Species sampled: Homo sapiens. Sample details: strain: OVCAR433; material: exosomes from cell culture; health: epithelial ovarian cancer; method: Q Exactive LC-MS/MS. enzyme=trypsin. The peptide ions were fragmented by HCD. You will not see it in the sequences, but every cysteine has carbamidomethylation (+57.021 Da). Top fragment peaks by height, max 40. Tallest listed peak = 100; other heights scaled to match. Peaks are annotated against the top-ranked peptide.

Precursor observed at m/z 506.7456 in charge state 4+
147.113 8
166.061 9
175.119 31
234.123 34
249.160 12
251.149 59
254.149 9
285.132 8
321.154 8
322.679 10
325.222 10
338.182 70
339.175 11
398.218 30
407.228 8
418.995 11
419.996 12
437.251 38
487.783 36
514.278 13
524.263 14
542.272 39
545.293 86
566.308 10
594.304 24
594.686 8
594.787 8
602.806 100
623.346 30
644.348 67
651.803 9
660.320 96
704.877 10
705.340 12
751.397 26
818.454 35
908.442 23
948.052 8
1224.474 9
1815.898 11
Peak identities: y1+ (175.119) | b4-H2O++ (234.123) | b2+ (251.149) | internal-HF (285.132) | y2-NH3+ (321.154) | y2+ (338.182) | b3+ (398.218) | y3+ (437.251) | y8++ (487.783) | a5+ (514.278) | b5-H2O+ (524.263) | b5+ (542.272) | y9++ (545.293) | y10++ (602.806) | y11-NH3++ (651.803) | y11++ (660.320) | b6+ (705.340) | y7+ (818.454)
Potential peptides:
- IHFSGYDN[Deamidated]DRPGNLVYR (prob. 0.99)
Mods: deamidation on N8
Molecular formula: C90H130N26O28
Calculated monoisotopic mass: 2022.9548 Da
Precursor error: -0.7 ppm
Organism: Homo sapiens
Measured neutral mass: 2022.953 Da
Residues whose order the peaks leave open: I1-H2, S4-G5, P11-L14